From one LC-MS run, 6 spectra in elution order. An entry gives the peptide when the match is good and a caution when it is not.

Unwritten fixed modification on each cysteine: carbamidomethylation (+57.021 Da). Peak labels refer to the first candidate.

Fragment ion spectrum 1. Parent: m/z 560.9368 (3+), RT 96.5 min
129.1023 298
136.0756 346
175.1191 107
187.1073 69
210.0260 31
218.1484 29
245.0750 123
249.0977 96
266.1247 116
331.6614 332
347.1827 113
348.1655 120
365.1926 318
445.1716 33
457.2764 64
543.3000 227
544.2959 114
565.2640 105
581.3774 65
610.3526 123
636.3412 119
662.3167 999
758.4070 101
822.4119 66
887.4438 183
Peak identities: y1-H2O = 129.1023, internal VS = 187.1073, y2 = 218.1484, internal DE = 245.0750, y6^2 = 331.6614, internal EMPS = 445.1716, b5 = 457.2764, y5 = 565.2640, y6 = 662.3167, b8 = 758.4070, b9 = 887.4438
Matches:
#1 SKAAVSVDEMPSMEAK picked at isotope +1 | 80%
#2 SKAAVTVDDMPSMEAK picked at isotope +1 | 10%
More than one sequence is compatible with the scan.

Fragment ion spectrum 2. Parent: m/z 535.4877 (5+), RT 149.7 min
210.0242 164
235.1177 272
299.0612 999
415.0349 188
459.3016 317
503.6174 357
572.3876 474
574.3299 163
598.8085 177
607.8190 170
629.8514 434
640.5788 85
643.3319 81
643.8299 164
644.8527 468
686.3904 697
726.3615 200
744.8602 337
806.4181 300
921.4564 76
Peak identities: y4 = 459.3016, y5 = 572.3876, b11-H2O^2 = 598.8085, b11^2 = 607.8190, b12^2 = 643.3319, b12^2 M+1 = 643.8299, y12^2 = 644.8527, b16-H2O^2 = 806.4181
Matches:
#1 VGSLKNHTEFTAVGSTGDWILVGRK picked at isotope +1 | 60%
#2 another sequence or form | 40%

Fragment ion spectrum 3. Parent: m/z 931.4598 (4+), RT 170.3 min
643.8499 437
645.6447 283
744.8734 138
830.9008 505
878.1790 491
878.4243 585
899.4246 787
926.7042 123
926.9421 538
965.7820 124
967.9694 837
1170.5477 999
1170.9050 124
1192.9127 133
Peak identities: y11^2 = 643.8499, y17^3 = 645.6447, y13^2 = 744.8734, y15^2 = 830.9008, y16^2 = 899.4246, prec-NH3^4 = 926.7042, y17^2 = 967.9694, b10 = 1170.5477
Matches:
#1 LVADWNKDEVAFDAVIHHGDSDQLRGVCQQVAK picked at isotope +2 | 55%
#2 another sequence or form | 45%

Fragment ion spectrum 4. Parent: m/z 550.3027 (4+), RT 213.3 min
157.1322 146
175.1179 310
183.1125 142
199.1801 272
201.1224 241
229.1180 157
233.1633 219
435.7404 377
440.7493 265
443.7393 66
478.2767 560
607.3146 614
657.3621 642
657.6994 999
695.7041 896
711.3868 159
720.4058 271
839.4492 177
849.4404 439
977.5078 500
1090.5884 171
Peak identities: y1 = 175.1179, a2 = 201.1224, b2 = 229.1180, y4 = 478.2767, y5 = 607.3146, y18^3 = 657.3621, y18^3 M+1 = 657.6994, y19^3 = 695.7041, y6 = 720.4058, y7 = 849.4404, y8 = 977.5078, y9 = 1090.5884
Matches:
#1 LDGPVRGN[Deamidated]GKIIQELEGVFR | 90%
Precursor error: -1.7 ppm

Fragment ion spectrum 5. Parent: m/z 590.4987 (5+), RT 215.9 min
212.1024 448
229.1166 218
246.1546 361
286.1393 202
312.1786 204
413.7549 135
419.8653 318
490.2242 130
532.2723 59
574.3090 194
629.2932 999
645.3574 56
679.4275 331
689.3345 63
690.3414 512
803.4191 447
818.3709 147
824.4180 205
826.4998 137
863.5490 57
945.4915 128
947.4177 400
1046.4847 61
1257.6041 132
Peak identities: internal PN = 212.1024, internal LD = 229.1166, b3 = 286.1393, y2 = 312.1786, y10^3 = 419.8653, internal VNFE = 490.2242, y4 = 574.3090, y10^2 = 629.2932, y5 = 689.3345, y5 M+1 = 690.3414, y6 = 818.3709, y7 = 947.4177, y8 = 1046.4847
Matches:
#1 GLDIDQLPHVVNFELPNVEEDYVHR picked at isotope +1 | 90%

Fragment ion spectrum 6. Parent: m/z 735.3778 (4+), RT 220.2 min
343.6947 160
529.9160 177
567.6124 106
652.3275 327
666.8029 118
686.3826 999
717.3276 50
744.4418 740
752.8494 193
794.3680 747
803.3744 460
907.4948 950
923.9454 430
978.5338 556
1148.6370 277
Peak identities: b5 = 652.3275, b11^2 = 666.8029, b12^2 = 717.3276, y7 = 744.4418, b13^2 = 752.8494, b14-H2O^2 = 794.3680, b14^2 = 803.3744, y8 = 907.4948, b17^2 = 923.9454, y9 = 978.5338, y11 = 1148.6370
Matches:
#1 RNPFHPFSSFDTATLAGLAYGQTVLAR picked at isotope +1 | 80%
#2 another sequence or form | 20%

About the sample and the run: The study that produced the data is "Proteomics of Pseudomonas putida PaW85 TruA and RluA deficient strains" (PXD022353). Organism(s): Pseudomonas putida KT2440. The protein sample was treated with trypsin for digestion. Run on LTQ Orbitrap XL.